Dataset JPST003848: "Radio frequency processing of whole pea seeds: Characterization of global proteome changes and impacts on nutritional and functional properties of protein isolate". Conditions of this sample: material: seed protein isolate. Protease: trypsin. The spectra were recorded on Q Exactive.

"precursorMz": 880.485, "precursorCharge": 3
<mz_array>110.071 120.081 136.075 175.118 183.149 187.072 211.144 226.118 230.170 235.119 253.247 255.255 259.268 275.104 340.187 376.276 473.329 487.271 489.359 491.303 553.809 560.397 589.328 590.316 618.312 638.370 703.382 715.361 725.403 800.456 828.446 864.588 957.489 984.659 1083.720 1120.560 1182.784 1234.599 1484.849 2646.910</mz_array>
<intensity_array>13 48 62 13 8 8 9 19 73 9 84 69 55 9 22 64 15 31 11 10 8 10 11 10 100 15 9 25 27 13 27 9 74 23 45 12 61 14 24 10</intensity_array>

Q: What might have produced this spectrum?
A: (tmt)-GEAMPLEYNLVGLNAISFDK(tmt)
How sure: 0.90
Other contenders: n/a

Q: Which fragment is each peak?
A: 120.081 -> imm. F | 136.075 -> imm. Y | 183.149 -> internal PL-CO | 211.144 -> internal PL | 230.170 -> whole tag | 340.187 -> internal PLE | 376.276 -> y1 | 487.271 -> b3 | 491.303 -> y2 | 590.316 -> a4 | 618.312 -> b4 | 638.370 -> y3 | 715.361 -> b5 | 725.403 -> y4 | 800.456 -> a6 | 828.446 -> b6 | 957.489 -> b7 | 1120.560 -> b8 | 1234.599 -> b9